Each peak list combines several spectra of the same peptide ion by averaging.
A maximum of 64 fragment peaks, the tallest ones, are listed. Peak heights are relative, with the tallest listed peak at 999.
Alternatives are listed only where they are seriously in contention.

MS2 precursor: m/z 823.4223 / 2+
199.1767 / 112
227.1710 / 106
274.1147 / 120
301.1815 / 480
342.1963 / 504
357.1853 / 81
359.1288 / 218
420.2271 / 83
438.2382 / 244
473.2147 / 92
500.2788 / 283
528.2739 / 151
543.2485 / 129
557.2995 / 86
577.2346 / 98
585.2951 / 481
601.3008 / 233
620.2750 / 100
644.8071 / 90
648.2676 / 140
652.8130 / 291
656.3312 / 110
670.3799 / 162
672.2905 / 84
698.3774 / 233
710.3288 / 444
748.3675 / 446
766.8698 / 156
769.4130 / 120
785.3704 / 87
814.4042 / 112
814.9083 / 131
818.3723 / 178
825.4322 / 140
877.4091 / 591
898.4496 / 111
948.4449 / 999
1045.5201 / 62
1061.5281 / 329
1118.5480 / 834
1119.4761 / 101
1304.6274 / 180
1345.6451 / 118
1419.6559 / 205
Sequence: LIDWGLAEFYHPGK
Match confidence: 0.99
Elemental formula: C80H112N18O20
Calculated mass: 1644.8300 Da
Share of listed intensity explained: 86%
Residues whose order the peaks leave open: P12-K14
Fragment ions: {"a2": 199.18, "b2": 227.17, "y3": 301.18, "b3": 342.20, "internal WGL": 357.19, "internal DWG": 359.13, "y4-H2O": 420.23, "y4": 438.24, "a4": 500.28, "b4": 528.27, "a5": 557.30, "internal EFYH": 577.23, "b5": 585.30, "y5": 601.30, "y11 2+": 652.81, "a6": 670.38, "b6": 698.38, "y12 2+": 710.33, "y6": 748.37, "y13 2+": 766.87, "b7": 769.41, "p-H2O 2+": 814.40, "p-H2O 2+ isotope": 814.91, "y7": 877.41, "b8": 898.45, "y8": 948.44, "b9": 1045.52, "y9": 1061.53, "y10": 1118.55, "y11": 1304.63, "b11": 1345.65, "y12": 1419.66}

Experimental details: Organism of origin: Zea mays. Fragmentation method: CID.